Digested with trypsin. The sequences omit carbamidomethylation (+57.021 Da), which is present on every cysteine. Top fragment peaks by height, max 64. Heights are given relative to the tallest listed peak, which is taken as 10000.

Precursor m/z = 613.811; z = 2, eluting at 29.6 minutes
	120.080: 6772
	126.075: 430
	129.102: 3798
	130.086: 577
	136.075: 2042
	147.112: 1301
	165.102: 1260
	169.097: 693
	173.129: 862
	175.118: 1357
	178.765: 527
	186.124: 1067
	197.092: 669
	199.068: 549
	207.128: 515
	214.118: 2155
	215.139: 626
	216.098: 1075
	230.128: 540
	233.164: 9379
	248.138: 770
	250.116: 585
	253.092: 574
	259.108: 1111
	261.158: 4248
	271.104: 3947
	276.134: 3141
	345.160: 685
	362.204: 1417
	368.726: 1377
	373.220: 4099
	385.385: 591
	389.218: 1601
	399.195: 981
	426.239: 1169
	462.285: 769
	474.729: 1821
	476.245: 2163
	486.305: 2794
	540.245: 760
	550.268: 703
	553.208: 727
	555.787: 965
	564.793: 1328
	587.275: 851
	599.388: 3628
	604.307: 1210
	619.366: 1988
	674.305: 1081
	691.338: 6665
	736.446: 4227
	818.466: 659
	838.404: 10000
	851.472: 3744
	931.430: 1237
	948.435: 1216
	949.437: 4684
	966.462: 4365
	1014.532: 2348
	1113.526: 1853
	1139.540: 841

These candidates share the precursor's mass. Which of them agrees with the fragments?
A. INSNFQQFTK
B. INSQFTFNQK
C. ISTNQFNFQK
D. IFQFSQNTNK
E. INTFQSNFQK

D, that is, IFQFSQNTNK.

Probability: 99%
Explained peaks: Imm-F 120.080; y1-H2O 129.102; y1-NH3 130.086; y1 147.112; int. SQ 216.098; a2 233.164; int. FQ-CO 248.138; b2 261.158; int. FQ 276.134; y3 362.204; b3 389.218; y8-H2O++ 474.729; y4 476.245; y5-NH3 587.275; y5 604.307; y6-NH3 674.305; y6 691.338; y7 838.404; y8-H2O 948.435; b8-NH3 949.437; b8 966.462; y9 1113.526